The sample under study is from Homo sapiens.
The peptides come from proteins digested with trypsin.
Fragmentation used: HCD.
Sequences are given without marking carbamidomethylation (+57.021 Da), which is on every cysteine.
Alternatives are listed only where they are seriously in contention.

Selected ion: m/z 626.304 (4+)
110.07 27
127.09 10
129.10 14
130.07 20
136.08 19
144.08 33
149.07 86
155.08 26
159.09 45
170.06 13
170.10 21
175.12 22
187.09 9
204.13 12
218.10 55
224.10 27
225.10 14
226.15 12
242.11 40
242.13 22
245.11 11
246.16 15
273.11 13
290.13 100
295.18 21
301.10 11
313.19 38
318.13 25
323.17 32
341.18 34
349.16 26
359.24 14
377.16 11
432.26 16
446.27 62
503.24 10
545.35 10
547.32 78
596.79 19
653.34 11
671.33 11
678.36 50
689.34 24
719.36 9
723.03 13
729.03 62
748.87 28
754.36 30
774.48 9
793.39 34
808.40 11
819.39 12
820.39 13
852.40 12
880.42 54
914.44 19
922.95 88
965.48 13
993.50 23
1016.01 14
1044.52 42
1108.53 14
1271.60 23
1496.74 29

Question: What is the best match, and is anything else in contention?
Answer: WMPGSVPNHPKYDISDMTSIAR
Confidence: very strong

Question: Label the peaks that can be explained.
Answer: {"imm(H)": 110.07, "internal-PG-CO": 127.09, "imm(Y)": 136.08, "internal-PG": 155.08, "imm(W)": 159.09, "y1": 175.12, "internal-PGS-H2O": 224.10, "internal-PK": 226.15, "internal-PGS": 242.11, "y2": 246.16, "a2": 290.13, "b2": 318.13, "internal-PGSV": 341.18, "internal-PNH": 349.16, "y3": 359.24, "y4": 446.27, "y5": 547.32, "y6": 678.36, "y20+++": 729.03, "y13++": 748.87, "y7": 793.39, "y14-H2O++": 808.40, "y8": 880.42, "y16-NH3++": 914.44, "y16++": 922.95, "y9": 993.50, "y18++": 1016.01, "y19++": 1044.52, "y10": 1108.53, "y11": 1271.60, "y13": 1496.74}

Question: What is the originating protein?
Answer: Beta-1,3-galactosyl-O-glycosyl-glycoprotein beta-1,6-N-acetylglucosaminyltransferase 3 (GCNT3, O95395), residues 341 to 362.

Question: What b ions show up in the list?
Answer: b2.

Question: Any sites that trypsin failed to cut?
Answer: 1 in total, after K11.